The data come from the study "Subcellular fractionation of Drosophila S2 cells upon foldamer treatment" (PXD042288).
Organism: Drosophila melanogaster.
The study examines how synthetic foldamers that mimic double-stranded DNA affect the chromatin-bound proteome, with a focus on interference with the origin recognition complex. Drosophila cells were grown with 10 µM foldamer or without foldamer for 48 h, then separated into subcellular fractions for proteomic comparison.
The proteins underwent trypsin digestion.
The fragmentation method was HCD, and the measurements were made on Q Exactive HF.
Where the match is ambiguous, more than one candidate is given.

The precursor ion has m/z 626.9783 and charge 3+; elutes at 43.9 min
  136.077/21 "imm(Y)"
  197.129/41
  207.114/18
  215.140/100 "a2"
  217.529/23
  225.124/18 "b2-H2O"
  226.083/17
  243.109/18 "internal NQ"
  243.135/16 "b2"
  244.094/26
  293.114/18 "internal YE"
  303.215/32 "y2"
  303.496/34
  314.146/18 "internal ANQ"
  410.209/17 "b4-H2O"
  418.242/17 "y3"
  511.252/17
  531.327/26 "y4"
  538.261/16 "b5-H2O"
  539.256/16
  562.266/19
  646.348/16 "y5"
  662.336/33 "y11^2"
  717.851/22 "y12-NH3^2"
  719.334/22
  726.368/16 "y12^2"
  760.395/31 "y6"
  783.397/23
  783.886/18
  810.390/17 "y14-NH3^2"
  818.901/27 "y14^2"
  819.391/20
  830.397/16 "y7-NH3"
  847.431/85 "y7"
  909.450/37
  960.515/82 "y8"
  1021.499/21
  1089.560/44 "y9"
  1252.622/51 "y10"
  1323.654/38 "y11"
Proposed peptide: ELANQAYELSNDIDRK
P(correct): 99%
Modifications: none
Chemical formula: C79H127N23O30
Intensity explained: 69%
Bonds covered: 12 of 15
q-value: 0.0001
Source protein: Calcium binding EF-hand protein (NUCB1, O16124)
Location: 113-128
Order not shown by the fragments: E1-L2, A3-N4, R15-K16